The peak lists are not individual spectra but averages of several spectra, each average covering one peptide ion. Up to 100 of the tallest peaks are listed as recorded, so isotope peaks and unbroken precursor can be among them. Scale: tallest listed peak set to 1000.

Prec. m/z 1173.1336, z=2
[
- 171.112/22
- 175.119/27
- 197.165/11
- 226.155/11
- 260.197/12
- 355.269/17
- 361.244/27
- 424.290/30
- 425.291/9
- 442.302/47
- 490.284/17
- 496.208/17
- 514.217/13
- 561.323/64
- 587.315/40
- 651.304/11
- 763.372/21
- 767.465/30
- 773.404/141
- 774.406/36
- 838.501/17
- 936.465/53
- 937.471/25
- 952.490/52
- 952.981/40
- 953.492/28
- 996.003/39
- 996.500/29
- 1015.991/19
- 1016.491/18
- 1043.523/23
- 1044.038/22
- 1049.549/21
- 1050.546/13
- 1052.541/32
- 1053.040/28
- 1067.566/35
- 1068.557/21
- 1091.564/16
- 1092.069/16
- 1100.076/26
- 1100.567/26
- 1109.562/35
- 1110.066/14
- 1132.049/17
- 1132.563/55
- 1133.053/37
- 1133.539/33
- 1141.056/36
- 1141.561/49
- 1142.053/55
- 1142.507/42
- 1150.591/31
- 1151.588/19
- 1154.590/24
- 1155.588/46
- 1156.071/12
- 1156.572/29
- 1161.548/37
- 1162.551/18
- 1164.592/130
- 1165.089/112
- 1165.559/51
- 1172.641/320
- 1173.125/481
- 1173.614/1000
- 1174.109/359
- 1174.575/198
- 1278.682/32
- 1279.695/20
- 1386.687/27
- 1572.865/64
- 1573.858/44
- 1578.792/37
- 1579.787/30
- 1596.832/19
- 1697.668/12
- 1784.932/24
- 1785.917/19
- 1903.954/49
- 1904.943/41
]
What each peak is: internal VA 171.112 | y2 260.197 | b3 355.269 | y3 361.244 | b4-H2O 424.290 | b4-H2O 13C 425.291 | b4 442.302 | y4 490.284 | internal PDAET 514.217 | y5 561.323 | b7 767.465 | y7 773.404 | y7 13C 774.406 | b8 838.501 | y8 936.465 | y8 13C 937.471 | y17 2+ 952.490 | y17 2+ 13C 952.981 | y17 2+ 13C2 953.492 | y18 2+ 996.003 | y18 2+ 13C 996.500 | b19 2+ 1043.523 | y19-NH3 2+ 1044.038 | y9 1049.549 | y9 13C 1050.546 | y19 2+ 1052.541 | y19 2+ 13C 1053.040 | b10 1067.566 | b10 13C 1068.557 | b20-NH3 2+ 1091.564 | b20-NH3 2+ 13C 1092.069 | b20 2+ 1100.076 | b20 2+ 13C 1100.567 | y10 1150.591 | y10 13C 1151.588 | prec 2+ 1173.125 | prec 2+ 13C 1173.614 | prec 2+ 13C2 1174.109 | y11 1278.682 | y11 13C 1279.695 | b14 1572.865 | b14 13C 1573.858 | y14 1578.792 | y14 13C 1579.787 | b16 1784.932 | b16 13C 1785.917 | y17 1903.954 | y17 13C 1904.943
Best match: KLLSPEVANDKTLYPDAETIK
Confidence: confident, 99%
Formula: C105H173N25O35; Explained intensity: 67%; Organism: Escherichia coli; Order taken from the database: K1-L2, P5-V7, N9-D10, P15-D16

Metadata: This sample is of Escherichia coli origin. Fragmentation | HCD.